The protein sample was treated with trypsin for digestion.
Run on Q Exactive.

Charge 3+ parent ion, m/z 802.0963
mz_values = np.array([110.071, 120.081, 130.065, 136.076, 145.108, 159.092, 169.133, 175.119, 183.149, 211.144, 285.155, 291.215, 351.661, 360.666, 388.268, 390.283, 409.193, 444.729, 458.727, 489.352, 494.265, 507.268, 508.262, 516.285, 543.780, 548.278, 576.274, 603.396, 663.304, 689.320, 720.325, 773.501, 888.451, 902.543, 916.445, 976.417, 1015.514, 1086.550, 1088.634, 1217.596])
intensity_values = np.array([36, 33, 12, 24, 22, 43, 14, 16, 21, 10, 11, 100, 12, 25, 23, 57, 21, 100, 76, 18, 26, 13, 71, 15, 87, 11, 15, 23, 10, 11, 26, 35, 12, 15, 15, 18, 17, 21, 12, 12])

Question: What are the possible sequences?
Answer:
#1 [+144.1021]-YMHSGPVVAMVWEGLNVVK[+144.1021] (prob. 99%)

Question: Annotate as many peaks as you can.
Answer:
291.215	y(1)
390.283	y(2)
489.352	y(3)
603.396	y(4)
773.501	y(6)
902.543	y(7)
576.274	b(3)
663.304	b(4)
720.325	b(5)
360.666	b(5)++
409.193	b(6)++
916.445	b(7)
458.727	b(7)++
1015.514	b(8)
508.262	b(8)++
1086.550	b(9)
543.780	b(9)++
1217.596	b(10)
351.661	b(5)-H2O++
548.278	a(3)
888.451	a(7)
285.155	internal GLN
110.071	imm H
136.076	imm Y
159.092	imm W
145.108	cleaved tag

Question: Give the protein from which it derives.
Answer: Nucleoside diphosphate kinase A (Nme1, P15532), residues 67 to 85; number of other genes with the same peptide: 1.

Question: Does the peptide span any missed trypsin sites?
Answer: No.

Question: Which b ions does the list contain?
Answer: b3, b4, b5, b6, b7, b8, b9 and b10.

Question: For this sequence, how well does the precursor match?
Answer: theoretical_mz=802.0968; error=-0.7 ppm.